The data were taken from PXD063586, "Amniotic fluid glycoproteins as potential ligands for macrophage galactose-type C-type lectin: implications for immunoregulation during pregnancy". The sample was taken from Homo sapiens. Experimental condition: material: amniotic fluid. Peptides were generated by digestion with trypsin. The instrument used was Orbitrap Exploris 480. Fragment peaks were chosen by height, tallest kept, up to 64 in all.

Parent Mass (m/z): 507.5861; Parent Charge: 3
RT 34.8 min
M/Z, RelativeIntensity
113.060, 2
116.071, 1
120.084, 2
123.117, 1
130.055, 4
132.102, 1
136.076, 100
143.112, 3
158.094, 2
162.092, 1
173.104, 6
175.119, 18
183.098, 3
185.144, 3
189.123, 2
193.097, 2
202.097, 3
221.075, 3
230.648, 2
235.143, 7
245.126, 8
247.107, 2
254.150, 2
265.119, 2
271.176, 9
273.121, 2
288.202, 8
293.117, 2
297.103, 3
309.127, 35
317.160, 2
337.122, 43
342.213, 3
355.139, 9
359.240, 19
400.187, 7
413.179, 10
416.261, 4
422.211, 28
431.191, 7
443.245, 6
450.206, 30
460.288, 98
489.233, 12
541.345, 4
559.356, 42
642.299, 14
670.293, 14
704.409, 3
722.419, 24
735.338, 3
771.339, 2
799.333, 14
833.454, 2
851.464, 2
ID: [Delta:H(2)C(2)]-M[Oxidation]YLGYEYVTAIR (0.90)
Mods: an acetaldehyde adduct on the N-terminus and oxidation on M1
Calculated monoisotopic mass: 1519.7381 Da
Mass error: -1.1 ppm
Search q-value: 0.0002
Observed mass: 1519.736 Da
Order taken from the database: M1-Y2, G4-Y5
Annotated peaks:
| m/z | ion |
|---|---|
| 136.08 | Imm-Y |
| 158.09 | y1-NH3 |
| 175.12 | y1 |
| 230.65 | y4 2+ |
| 271.18 | y2-NH3 |
| 288.20 | y2 |
| 309.13 | a2 |
| 337.12 | b2 |
| 342.21 | y3-NH3 |
| 359.24 | y3 |
| 422.21 | a3 |
| 450.21 | b3 |
| 460.29 | y4 |
| 541.35 | y5-H2O |
| 559.36 | y5 |
| 642.30 | a5 |
| 670.29 | b5 |
| 704.41 | y6-H2O |
| 722.42 | y6 |
| 735.34 | b6-CH4SO |
| 771.34 | a6 |
| 799.33 | b6 |
| 833.45 | y7-H2O |
| 851.46 | y7 |